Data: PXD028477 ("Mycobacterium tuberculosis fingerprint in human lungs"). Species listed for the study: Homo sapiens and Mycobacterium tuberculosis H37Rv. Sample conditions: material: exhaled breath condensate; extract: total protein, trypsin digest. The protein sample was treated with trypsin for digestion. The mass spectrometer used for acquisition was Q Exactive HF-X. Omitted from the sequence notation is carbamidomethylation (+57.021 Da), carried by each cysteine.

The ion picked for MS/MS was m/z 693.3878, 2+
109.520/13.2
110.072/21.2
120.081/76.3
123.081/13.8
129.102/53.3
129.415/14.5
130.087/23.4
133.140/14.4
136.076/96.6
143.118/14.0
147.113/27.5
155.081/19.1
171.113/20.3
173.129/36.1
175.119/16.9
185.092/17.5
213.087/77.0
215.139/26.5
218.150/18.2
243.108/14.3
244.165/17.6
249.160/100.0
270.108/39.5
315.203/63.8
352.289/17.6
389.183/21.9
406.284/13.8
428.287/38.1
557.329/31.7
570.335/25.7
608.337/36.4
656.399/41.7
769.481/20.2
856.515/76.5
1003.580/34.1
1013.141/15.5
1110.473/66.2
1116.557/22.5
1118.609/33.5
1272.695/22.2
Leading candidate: IGPDFSLVELPAK
Confidence in the match: 99%
Close rivals: none in contention
PTMs: none
Elemental formula: C65H104N14O19
Error: +0.6 ppm
Share of listed intensity explained: 58%
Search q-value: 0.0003
Protein: ATP-dependent RNA helicase DeaD (deaD, P9WH05)
Location: 507-519
Protein's organism: Mycobacterium tuberculosis
Precursor neutral mass: 1384.761 Da
Order not fixed by the main ion series: none
Peak assignments:
109.520/13.2 "?"
110.072/21.2 "?"
120.081/76.3 "imm F"
123.081/13.8 "?"
129.102/53.3 "y1-H2O"
129.415/14.5 "?"
130.087/23.4 "y1-NH3"
133.140/14.4 "?"
136.076/96.6 "?"
143.118/14.0 "a2"
147.113/27.5 "y1"
155.081/19.1 "internal GP"
171.113/20.3 "b2"
173.129/36.1 "?"
175.119/16.9 "?"
185.092/17.5 "internal PD-CO"
213.087/77.0 "internal PD"
215.139/26.5 "?"
218.150/18.2 "y2"
243.108/14.3 "?"
244.165/17.6 "?"
249.160/100.0 "?"
270.108/39.5 "internal GPD"
315.203/63.8 "y3"
352.289/17.6 "?"
389.183/21.9 "?"
406.284/13.8 "?"
428.287/38.1 "y4"
557.329/31.7 "y5"
570.335/25.7 "?"
608.337/36.4 "y11++"
656.399/41.7 "y6"
769.481/20.2 "y7"
856.515/76.5 "y8"
1003.580/34.1 "y9"
1013.141/15.5 "?"
1110.473/66.2 "?"
1116.557/22.5 "?"
1118.609/33.5 "y10"
1272.695/22.2 "y12"